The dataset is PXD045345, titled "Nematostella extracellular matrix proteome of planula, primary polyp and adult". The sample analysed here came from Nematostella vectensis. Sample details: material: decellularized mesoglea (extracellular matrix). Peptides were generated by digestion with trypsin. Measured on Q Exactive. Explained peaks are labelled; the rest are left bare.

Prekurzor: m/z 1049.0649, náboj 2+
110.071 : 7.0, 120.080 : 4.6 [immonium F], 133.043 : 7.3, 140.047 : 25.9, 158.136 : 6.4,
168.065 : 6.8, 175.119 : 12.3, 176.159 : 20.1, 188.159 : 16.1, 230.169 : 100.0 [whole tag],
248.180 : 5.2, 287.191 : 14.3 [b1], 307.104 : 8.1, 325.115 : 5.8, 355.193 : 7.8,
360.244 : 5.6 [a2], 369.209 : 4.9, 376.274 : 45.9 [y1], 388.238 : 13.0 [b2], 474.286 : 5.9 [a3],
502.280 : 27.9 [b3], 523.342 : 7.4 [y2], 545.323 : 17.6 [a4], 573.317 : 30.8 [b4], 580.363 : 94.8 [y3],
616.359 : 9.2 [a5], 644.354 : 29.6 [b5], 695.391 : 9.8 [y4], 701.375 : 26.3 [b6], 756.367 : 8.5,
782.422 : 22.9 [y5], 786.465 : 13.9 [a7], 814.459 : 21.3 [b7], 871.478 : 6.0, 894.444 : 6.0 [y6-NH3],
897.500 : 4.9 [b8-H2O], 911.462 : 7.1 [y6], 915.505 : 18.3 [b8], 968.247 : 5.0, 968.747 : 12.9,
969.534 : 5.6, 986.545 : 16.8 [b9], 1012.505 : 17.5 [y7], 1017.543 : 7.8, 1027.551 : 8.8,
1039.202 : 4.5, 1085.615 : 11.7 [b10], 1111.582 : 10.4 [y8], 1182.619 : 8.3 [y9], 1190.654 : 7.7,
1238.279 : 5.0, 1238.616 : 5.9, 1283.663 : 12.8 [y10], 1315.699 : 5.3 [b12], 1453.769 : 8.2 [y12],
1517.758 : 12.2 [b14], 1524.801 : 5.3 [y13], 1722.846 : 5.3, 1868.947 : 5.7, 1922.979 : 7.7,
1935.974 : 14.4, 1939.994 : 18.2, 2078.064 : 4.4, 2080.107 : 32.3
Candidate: (tmt)-GTNAAGLTAVTESDGFK(tmt) [0.99]
Explained intensity: 68%; Precursor neutral mass: 2096.115 Da; Order not shown by the fragments: none